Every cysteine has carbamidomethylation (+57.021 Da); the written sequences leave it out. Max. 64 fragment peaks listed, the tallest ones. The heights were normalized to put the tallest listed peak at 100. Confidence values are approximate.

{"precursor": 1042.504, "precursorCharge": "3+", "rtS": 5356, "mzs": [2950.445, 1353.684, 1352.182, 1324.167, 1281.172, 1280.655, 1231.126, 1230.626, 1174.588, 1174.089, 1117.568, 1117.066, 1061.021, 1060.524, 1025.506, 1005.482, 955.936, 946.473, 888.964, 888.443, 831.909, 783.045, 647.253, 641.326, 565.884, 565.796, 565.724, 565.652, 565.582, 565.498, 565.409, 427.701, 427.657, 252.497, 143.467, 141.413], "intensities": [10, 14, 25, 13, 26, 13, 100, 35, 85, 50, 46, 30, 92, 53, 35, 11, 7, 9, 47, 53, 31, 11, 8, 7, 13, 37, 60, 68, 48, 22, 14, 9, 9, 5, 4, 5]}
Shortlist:
#1 FGGCGSVLNIASADLPN(deam)TGRPFQCIPGYR: 0.60
#2 FGGCGSVLNIASADLPNTGRPFQ(deam)CIPGYR: 0.30
Protein's organism: Homo sapiens
Marked peaks (top candidate): b7-H2O+ (647.253); y15++ (888.964); y16++ (946.473); b10+ (1005.482); y18++ (1025.506); y19++ (1061.021); b22++ (1117.066); y20++ (1117.568); y21++ (1174.588); y22++ (1231.126); y23++ (1280.655); y24++ (1324.167)

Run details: Sampled organism(s): Homo sapiens. Recorded for this sample: strain: NB4; material: cells; medium: RPMI-1640; method: label-free nanoLC-MS/MS, Q Exactive, Top10 HCD. Proteins were cut into peptides with trypsin. How were the ions fragmented? By HCD.